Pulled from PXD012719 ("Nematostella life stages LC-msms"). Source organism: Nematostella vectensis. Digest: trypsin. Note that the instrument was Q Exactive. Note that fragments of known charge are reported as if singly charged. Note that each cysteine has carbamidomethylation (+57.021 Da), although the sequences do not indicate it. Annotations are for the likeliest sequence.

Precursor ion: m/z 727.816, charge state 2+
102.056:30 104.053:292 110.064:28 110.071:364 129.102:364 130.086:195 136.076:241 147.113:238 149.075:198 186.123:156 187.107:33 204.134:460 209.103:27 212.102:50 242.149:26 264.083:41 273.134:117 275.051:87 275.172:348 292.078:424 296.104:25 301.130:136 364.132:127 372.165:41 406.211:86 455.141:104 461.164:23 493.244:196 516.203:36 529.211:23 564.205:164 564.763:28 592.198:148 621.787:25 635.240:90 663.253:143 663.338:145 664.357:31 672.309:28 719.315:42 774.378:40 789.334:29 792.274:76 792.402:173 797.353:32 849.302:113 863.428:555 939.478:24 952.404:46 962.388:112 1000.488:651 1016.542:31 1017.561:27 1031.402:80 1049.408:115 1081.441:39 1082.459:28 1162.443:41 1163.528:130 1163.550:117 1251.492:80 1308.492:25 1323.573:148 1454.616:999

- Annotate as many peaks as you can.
  y(1) = 147.113, y(2) = 204.134, y(3) = 275.172, y(4) = 406.211, y(5) = 493.244, y(9) = 863.428, y(10) = 1000.488, y(11) = 1163.550, y(12) = 1323.573, b(2) = 292.078, b(3) = 455.141, b(4) = 592.198, b(6) = 792.274, b(7) = 849.302, b(8) = 962.388, b(9) = 1049.408, b(11) = 1251.492, y(1)-H2O = 129.102, y(1)-NH3 = 130.086, y(2)-H2O = 186.123, y(2)-NH3 = 187.107, y(8)-H2O = 774.378, b(9)-H2O = 1031.402, b(9)-H2O²⁺ = 516.203, b(10)-H2O = 1162.443, a(2) = 264.083, a(4) = 564.205, prec = 1454.616, HA internal = 209.103, YH-CO internal = 273.134, YH internal = 301.130, YHA internal = 372.165, imm. E = 102.056, imm. M = 104.053, imm. H = 110.071, imm. Y = 136.076

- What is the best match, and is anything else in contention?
  * MCYHAEGISMAGK 0.99

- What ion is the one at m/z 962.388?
  You are looking at b(8) at m/z 962.388, which corresponds to the first 8 residues (MCYHAEGI), charge 1+.

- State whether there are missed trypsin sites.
  Missed cleavages: none.